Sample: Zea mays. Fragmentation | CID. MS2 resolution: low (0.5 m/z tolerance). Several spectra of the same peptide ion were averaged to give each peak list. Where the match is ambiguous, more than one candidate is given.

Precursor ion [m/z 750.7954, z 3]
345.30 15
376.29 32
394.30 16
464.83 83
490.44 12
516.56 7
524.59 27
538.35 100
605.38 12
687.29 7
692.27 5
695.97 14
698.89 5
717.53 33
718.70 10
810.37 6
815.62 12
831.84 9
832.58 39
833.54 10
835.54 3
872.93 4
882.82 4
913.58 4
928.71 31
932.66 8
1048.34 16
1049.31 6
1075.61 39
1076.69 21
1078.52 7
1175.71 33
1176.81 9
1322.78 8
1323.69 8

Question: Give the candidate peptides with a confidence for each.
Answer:
  [+229.1629]-DK[+229.1629]LIFPFVDLDIK[+229.1629] (prob. 99%)

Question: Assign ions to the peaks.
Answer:
538.35  b5²⁺
464.83  b4²⁺
832.58  y5
1075.61  b5
717.53  y4
1175.71  y8
376.29  y1
928.71  b4
1076.69  b5 isotope
345.30  b1
815.62  b3
833.54  y5 isotope
1176.81  y8 isotope
1323.69  y9 isotope
1322.78  y9
913.58  y6-H2O

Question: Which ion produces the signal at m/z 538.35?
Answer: What appears at m/z 538.35 is b5²⁺, namely the first 5 residues (DKLIF), charge 2+.

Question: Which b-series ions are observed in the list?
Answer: b1, b3, b4 and b5.

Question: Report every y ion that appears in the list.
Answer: y1, y4, y5, y8 and y9.